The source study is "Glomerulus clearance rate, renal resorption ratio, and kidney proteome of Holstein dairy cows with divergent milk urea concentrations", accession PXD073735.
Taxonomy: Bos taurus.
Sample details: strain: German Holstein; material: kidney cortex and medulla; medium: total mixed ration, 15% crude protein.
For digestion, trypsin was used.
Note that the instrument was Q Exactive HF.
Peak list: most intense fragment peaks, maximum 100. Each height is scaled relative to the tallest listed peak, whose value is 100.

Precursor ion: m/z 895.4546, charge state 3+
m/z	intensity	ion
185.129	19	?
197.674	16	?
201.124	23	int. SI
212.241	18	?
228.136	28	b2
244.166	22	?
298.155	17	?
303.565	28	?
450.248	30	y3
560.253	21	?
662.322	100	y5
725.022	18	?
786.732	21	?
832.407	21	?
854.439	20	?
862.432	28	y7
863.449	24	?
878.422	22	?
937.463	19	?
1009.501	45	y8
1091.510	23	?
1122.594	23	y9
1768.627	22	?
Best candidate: NLGNSC(pam)YLNSVVQVLFSIPDFQR, fairly high, 90%
PTMs: propionamide on C6
Chemical formula: C120H186N32O36S
Mass error: -0.3 ppm
Explained intensity: 46%
Bonds covered: 6 of 22
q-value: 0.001
Protein's organism: Bos taurus
Observed mass: 2683.342 Da
Order not fixed by the main ion series: N1-L2, G3-V14, S17-I18, P19-D20, F21-R23